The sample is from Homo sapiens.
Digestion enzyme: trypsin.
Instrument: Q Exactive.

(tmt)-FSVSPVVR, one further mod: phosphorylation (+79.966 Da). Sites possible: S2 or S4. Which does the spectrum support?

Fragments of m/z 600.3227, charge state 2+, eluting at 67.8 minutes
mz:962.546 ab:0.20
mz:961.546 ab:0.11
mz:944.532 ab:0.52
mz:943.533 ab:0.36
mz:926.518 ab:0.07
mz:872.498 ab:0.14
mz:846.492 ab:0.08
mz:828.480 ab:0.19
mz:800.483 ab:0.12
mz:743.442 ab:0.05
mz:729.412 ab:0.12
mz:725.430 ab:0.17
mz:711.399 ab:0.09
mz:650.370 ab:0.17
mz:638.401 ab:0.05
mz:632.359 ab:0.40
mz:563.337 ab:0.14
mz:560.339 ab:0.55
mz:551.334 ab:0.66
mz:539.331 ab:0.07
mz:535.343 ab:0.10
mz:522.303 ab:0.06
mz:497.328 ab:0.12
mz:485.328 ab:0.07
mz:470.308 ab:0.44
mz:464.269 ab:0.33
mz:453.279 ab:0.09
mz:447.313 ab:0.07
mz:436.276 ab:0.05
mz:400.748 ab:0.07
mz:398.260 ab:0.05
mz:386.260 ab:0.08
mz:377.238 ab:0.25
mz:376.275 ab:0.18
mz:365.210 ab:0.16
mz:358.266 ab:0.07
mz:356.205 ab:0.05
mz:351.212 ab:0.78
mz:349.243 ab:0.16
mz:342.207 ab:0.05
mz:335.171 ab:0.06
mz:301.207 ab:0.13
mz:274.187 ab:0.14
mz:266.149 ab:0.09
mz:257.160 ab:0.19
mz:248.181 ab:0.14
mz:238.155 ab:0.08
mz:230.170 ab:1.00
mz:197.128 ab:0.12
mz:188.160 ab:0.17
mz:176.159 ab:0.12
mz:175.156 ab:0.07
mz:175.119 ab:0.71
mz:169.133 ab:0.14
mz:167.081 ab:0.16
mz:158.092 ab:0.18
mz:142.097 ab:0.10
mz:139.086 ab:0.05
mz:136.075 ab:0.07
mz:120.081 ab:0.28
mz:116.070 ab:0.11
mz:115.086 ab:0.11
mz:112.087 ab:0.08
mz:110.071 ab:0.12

The site of modification is S4; the peptide is (tmt)-FSVS(ph)PVVR. What is seen for b2 at 464.269 and b3 at 563.337 fits S4 and does not fit S2.

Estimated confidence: near certain, 99%
Peak labels: 112.087: Imm-R-NH3, 120.081: Imm-F, 158.092: y1-NH3, 175.119: y1, 230.170: intact tag, 257.160: y2-NH3, 274.187: y2, 349.243: a1, 377.238: b1, 436.276: a2, 453.279: y4-NH3, 464.269: b2, 470.308: y4, 535.343: a3, 539.331: y5-H3PO4, 551.334: parent-H3PO4(2+), 563.337: b3, 632.359: b4-H3PO4, 638.401: y6-H3PO4, 725.430: y7-H3PO4, 729.412: b5-H3PO4, 828.480: b6-H3PO4